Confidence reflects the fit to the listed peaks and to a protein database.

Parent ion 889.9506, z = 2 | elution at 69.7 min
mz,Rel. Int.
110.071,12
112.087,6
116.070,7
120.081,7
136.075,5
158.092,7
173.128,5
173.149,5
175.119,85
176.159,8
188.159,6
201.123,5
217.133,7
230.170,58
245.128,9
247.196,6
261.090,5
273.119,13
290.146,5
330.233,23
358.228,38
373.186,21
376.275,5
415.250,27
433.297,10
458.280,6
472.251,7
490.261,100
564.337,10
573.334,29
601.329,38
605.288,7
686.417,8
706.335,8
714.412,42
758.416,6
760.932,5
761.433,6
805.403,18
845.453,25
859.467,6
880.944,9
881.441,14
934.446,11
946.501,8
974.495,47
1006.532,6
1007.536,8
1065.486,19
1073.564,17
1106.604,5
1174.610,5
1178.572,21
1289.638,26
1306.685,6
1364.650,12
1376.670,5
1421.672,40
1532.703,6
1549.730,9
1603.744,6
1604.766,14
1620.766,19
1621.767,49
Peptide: (+229.16)-QGWLMEVTDSLDR
Match probability: 99%
Next best: -
Calculated mass: 1777.8872 Da; Precursor error: -0.3 ppm; Protein's organism: Mus musculus; Precursor neutral mass: 1777.887 Da
Fragment assignments: 490.261 -> y4; 175.119 -> y1; 230.170 -> tag ion; 974.495 -> b6; 714.412 -> b4; 1421.672 -> y12; 601.329 -> b3; 358.228 -> b1; 573.334 -> a3; 415.250 -> b2; 1289.638 -> b9; 845.453 -> b5; 330.233 -> a1; 1178.572 -> y10; 1065.486 -> y9; 805.403 -> y7; 1073.564 -> b7; 881.441 -> prec-17^2; 273.119 -> y2-17; 1364.650 -> y11; 934.446 -> y8; 880.944 -> prec-18^2; 686.417 -> a4; 706.335 -> y6; 946.501 -> a6; 605.288 -> y5; 158.092 -> y1-17; 472.251 -> y4-18; 112.087 -> immonium R-17; 261.090 -> int ME; 201.123 -> int VT; 173.128 -> int VT-28; 1376.670 -> b10; 1174.610 -> b8; 290.146 -> y2

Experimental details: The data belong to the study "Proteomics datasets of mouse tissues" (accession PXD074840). Material from Mus musculus was analysed. The digest was prepared with trypsin. Run on Orbitrap Exploris 240, fragmented with HCD.